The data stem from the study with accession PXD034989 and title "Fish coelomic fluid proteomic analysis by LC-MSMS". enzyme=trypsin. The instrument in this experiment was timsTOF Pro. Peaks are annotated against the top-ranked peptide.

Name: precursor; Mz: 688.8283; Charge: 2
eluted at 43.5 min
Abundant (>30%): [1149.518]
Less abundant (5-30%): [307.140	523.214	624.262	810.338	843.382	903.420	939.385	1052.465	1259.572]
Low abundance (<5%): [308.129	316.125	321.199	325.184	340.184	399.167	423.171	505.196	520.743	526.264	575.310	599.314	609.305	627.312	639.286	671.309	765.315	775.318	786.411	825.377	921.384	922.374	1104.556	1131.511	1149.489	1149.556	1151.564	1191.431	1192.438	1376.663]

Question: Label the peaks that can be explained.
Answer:
  307.140 y2 +C[Carbamidomethyl]K
  523.214 y4 +TD
  624.262 y5 +T
  810.338 y6 +W
  939.385 y7 +E
  1052.465 y8 +I
  1149.518 y9 +P
  639.286 y10++ +Q
  325.184 b3 +VQP
  505.196 y4-H2O
  1131.511 y9-H2O
  1259.572 y10-H2O
  316.125 int EW
  340.184 int PIE
  526.264 int PIEW
  627.312 int PIEWT

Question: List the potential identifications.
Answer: VQPIEWTTDC[Carbamidomethyl]K
Probability correct: 0.99

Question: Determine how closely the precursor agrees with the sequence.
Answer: The calculated m/z comes out at 688.8294, for an error of -1.6 ppm.

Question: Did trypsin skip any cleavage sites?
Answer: No, none.